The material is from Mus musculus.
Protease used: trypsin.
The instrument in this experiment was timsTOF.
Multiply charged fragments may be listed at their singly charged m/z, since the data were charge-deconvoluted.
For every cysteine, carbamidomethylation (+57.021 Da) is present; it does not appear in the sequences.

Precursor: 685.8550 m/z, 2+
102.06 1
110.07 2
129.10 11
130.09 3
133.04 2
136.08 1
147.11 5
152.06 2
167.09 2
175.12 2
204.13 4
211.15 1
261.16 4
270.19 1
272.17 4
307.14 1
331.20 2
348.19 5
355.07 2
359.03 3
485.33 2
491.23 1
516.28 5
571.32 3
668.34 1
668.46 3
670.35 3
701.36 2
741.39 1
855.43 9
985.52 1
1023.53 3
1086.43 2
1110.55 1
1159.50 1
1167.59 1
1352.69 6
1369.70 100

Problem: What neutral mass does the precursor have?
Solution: In daltons, 1369.695, from (m/z − 1.00728) × 2.

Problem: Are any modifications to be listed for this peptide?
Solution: No modification to report.

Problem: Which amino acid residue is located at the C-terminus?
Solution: Lysine, symbol K.

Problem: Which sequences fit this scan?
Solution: RIPSTDANPASGGK
Confidence: secure, 99%
Could also be: none in contention

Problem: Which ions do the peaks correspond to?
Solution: 147.11 is y1 | 204.13 is y2 | 261.16 is y3 | 348.19 is y4 | 516.28 is y6 | 701.36 is y8 | 270.19 is b2 | 670.35 is b6 | 741.39 is b7 | 855.43 is b8 | 1023.53 is b10 | 1110.55 is b11 | 1167.59 is b12 | 129.10 is y1-18 | 130.09 is y1-17

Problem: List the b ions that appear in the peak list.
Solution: b2, b6, b7, b8, b10, b11 and b12.